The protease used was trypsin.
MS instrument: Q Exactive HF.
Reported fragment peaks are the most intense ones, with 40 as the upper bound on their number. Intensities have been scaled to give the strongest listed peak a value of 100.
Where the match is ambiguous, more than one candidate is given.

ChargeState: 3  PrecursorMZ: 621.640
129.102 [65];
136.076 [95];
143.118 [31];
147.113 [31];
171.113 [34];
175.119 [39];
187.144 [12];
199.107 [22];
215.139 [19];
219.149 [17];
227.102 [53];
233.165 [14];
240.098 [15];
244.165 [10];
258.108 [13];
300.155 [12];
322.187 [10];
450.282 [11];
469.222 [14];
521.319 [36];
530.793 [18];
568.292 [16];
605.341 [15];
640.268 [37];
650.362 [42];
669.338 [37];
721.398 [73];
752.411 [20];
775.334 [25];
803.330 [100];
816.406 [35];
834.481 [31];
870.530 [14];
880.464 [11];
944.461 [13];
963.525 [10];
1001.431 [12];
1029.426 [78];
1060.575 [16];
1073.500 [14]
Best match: (pyro)-QADREGYPEIAEAFKR [firm]
Modified residues: cyclisation to pyroglutamate on the N-terminus; Molecular formula: C82H123N23O27; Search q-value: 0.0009
Peak annotations: 136.076 [Y immonium] | 175.119 [y1] | 199.107 [int. PE-28] | 227.102 [int. PE] | 450.282 [y3] | 521.319 [y4] | 530.793 [y9^2] | 640.268 [b6] | 650.362 [y5] | 721.398 [y6] | 775.334 [a7] | 803.330 [b7] | 834.481 [y7] | 963.525 [y8] | 1001.431 [a9] | 1029.426 [b9] | 1060.575 [y9]